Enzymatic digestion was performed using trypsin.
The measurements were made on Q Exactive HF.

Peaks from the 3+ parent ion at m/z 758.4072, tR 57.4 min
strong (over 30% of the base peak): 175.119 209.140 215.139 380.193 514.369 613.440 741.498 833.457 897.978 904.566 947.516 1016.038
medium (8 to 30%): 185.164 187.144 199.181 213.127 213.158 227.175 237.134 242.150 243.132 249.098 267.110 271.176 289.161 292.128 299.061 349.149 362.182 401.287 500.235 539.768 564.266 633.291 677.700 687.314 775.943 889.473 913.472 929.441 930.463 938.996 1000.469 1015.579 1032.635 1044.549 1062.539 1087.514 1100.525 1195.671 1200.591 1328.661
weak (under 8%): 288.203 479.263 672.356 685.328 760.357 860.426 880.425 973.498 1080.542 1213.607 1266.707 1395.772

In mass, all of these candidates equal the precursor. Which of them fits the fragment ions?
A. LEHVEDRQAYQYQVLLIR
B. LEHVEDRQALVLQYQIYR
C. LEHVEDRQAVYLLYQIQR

A, sequence LEHVEDRQAYQYQVLLIR.

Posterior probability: 99%
Annotated peaks:
y1: 175.119
int. VL-CO: 185.164
int. LL-CO: 199.181
int. HV-CO: 209.140
int. VL: 213.158
a2: 215.139
int. LL: 227.175
int. HV: 237.134
b2: 243.132
int. EH-H2O: 249.098
int. EH: 267.110
y2-NH3: 271.176
y2: 288.203
int. YQ: 292.128
b3-H2O: 362.182
b3: 380.193
y3: 401.287
b4: 479.263
y4: 514.369
b9++: 539.768
y5: 613.440
y16+++: 677.700
b11++: 685.328
y6: 741.498
y12++: 775.943
y13++: 833.457
b14++: 880.425
y14-NH3++: 889.473
y14++: 897.978
y7: 904.566
y15-NH3++: 938.996
y15++: 947.516
y16++: 1016.038
y9: 1195.671